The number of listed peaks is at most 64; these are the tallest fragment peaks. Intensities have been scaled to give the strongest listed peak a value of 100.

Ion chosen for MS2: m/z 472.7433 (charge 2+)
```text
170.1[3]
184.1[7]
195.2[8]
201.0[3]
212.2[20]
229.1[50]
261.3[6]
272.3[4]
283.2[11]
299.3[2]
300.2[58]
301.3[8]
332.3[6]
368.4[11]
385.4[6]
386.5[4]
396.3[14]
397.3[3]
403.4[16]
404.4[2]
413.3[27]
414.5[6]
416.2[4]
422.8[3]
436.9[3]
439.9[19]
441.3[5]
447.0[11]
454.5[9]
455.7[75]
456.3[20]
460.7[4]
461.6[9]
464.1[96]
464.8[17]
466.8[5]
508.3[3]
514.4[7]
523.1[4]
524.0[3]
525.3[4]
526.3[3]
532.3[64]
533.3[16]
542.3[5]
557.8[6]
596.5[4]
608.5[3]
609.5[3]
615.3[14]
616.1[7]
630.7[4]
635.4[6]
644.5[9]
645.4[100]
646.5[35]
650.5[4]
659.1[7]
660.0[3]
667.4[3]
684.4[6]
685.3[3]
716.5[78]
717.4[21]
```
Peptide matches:
1) NNAIEAANK: 99%
Mods: none
Elemental formula: C38H65N13O15
Calculated monoisotopic mass: 943.4723 Da
Mass error: -0.3 ppm
Matched intensity: 66%
Backbone bonds with an ion: 6 of 8
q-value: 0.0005
Measured neutral mass: 943.472 Da
Residues the ladder does not order: N8-K9
Marked peaks:
```text
170.1[3] ?
184.1[7] ?
195.2[8] ?
201.0[3] ?
212.2[20] b(2)-NH3
229.1[50] b(2)
261.3[6] y(2)
272.3[4] ?
283.2[11] b(3)-NH3
299.3[2] ?
300.2[58] b(3)
301.3[8] ?
332.3[6] y(3)
368.4[11] ?
385.4[6] ?
386.5[4] ?
396.3[14] b(4)-NH3
397.3[3] b(4)-NH3 M+1
403.4[16] y(4)
404.4[2] y(4) M+1
413.3[27] b(4)
414.5[6] ?
416.2[4] ?
422.8[3] ?
436.9[3] ?
439.9[19] ?
441.3[5] ?
447.0[11] ?
454.5[9] ?
455.7[75] ?
456.3[20] ?
460.7[4] ?
461.6[9] ?
464.1[96] prec-H2O++
464.8[17] ?
466.8[5] ?
508.3[3] ?
514.4[7] ?
523.1[4] ?
524.0[3] ?
525.3[4] b(5)-NH3
526.3[3] ?
532.3[64] y(5)
533.3[16] y(5) M+1
542.3[5] b(5)
557.8[6] ?
596.5[4] ?
608.5[3] ?
609.5[3] ?
615.3[14] ?
616.1[7] ?
630.7[4] ?
635.4[6] ?
644.5[9] ?
645.4[100] y(6)
646.5[35] y(6) M+1
650.5[4] ?
659.1[7] ?
660.0[3] ?
667.4[3] b(7)-NH3
684.4[6] b(7)
685.3[3] b(7) M+1
716.5[78] y(7)
717.4[21] y(7) M+1
```

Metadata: Species listed for the study: Bathymodiolus thermophilus and Bathymodiolus azoricus. The sample: material: gill tissue. The digestion used trypsin. Expect fragment mass errors of up to 0.5 m/z.